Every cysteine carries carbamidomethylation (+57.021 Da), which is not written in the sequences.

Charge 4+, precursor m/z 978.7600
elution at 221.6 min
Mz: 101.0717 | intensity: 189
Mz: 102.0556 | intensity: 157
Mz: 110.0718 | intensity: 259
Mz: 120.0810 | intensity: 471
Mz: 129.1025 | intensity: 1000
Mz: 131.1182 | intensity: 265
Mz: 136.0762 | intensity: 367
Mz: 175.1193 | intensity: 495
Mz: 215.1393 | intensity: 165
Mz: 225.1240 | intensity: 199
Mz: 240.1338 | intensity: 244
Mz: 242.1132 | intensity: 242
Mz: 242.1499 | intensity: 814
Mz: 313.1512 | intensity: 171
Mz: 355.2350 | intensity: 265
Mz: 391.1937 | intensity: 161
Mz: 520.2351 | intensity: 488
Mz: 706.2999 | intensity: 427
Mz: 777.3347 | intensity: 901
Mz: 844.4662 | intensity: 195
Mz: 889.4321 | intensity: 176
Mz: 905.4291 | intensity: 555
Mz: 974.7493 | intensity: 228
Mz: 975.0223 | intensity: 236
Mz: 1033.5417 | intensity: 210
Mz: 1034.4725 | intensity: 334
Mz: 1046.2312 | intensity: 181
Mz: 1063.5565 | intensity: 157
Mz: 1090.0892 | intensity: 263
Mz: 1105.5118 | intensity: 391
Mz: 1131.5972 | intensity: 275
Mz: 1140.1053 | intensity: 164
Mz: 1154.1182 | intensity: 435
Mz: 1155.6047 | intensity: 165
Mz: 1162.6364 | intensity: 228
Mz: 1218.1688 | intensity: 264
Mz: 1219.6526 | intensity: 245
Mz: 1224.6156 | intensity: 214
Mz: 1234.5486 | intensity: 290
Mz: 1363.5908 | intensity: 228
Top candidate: IQLVEEELDRAQERLATALQKLEEAEKAADESER with an M+1 precursor
Probability correct: 90%
Runners-up: none in contention
Monoisotopic mass: 3909.9920 Da
Observed mass: 3911.011 Da (M+1 peak)
Matched peaks:
mz,ion
175.12,y1+
391.19,y3+
520.24,y4+
706.30,y6+
777.33,y7+
905.43,y8+
1034.47,y9+
1105.51,y10+
1234.55,y11+
1363.59,y12+
242.15,b2+
355.24,b3+
1033.54,b18++
1090.09,b19++
1154.12,b20++
1218.17,b21++
225.12,b2-NH3+
101.07,imm(Q)
102.06,imm(E)

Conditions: Organism(s): Homo sapiens. Experimental condition: material: peripheral blood mononuclear cells; treatment: untreated control; extract: cytoplasmic proteins; method: LC-MS/MS, Q Exactive. Cleaved with trypsin. These are HCD spectra.